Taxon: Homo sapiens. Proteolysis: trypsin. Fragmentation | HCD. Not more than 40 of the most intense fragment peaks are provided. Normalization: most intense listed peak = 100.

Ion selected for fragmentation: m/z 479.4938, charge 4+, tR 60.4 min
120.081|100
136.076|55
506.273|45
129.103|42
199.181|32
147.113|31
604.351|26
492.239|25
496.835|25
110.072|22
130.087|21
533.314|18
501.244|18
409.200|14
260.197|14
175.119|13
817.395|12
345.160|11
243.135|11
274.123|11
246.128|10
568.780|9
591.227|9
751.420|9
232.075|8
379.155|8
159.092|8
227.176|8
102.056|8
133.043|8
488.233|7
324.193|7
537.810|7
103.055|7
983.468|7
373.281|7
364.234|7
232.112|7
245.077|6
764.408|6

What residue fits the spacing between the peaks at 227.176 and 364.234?
The residue mass of histidine (H) is 137.059, which matches the gap of 137.058.

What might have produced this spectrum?
LIHNSHDPSYFAC(cam)LIK (prob. 0.99)

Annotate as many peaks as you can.
ion	m/z
imm. H	110.07
imm. F	120.08
y1-H2O	129.10
y1-NH3	130.09
imm. C(cam)	133.04
imm. Y	136.08
y1	147.11
a2	199.18
b2	227.18
internal-AC(cam)	232.08
internal-C(cam)L-CO	246.13
y2	260.20
internal-C(cam)L	274.12
internal-AC(cam)L	345.16
b3	364.23
y3	373.28
b7^2	409.20
b9-H2O^2	492.24
b9^2	501.24
y4	533.31
y5	604.35
y6	751.42
b7	817.40
b9-H2O	983.47

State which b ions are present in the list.
b2, b3, b7 and b9.

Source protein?
TBC1 domain family member 1 (TBC1D1, Q86TI0), residues 104 to 119.

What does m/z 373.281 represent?
The signal at m/z 373.281 corresponds to y3, namely the last 3 residues (LIK), charge 1+.